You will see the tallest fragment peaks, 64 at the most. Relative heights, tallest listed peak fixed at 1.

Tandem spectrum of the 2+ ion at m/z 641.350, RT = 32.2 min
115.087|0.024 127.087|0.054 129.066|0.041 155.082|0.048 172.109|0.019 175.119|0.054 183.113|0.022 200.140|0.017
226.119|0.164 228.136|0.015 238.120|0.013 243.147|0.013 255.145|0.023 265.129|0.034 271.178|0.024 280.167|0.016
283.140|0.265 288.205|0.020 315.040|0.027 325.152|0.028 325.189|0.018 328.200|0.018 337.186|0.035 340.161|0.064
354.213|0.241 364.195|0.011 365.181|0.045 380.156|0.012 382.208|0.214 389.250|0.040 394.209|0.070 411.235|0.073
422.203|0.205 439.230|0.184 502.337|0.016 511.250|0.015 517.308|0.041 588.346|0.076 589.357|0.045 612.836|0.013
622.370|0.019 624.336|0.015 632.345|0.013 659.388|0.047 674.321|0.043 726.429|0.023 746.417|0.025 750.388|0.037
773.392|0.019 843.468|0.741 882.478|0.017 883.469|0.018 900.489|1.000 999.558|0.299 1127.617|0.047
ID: GPQVGPSAAQTLR (confidence 99%)
Chemical formula: C54H92N18O18 | Matched intensity: 87% | Organism: Homo sapiens
Interpreted peaks: 175.119 (y1), 288.205 (y2), 389.250 (y3), 517.308 (y4), 588.346 (y5), 659.388 (y6), 746.417 (y7), 843.468 (y8), 900.489 (y9), 999.558 (y10), 1127.617 (y11), 612.836 (y12++), 155.082 (b2), 283.140 (b3), 382.208 (b4), 439.230 (b5), 271.178 (y2-NH3), 882.478 (y9-H2O), 883.469 (y9-NH3), 265.129 (b3-H2O), 364.195 (b4-H2O), 365.181 (b4-NH3), 422.203 (b5-NH3), 127.087 (a2), 255.145 (a3), 354.213 (a4), 411.235 (a5), 632.345 (prec-H2O++), 200.140 (int QV-CO), 226.119 (int PQ), 228.136 (int QV), 325.189 (int PQV)

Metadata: The biological material was derived from Homo sapiens. Fragmentation | HCD.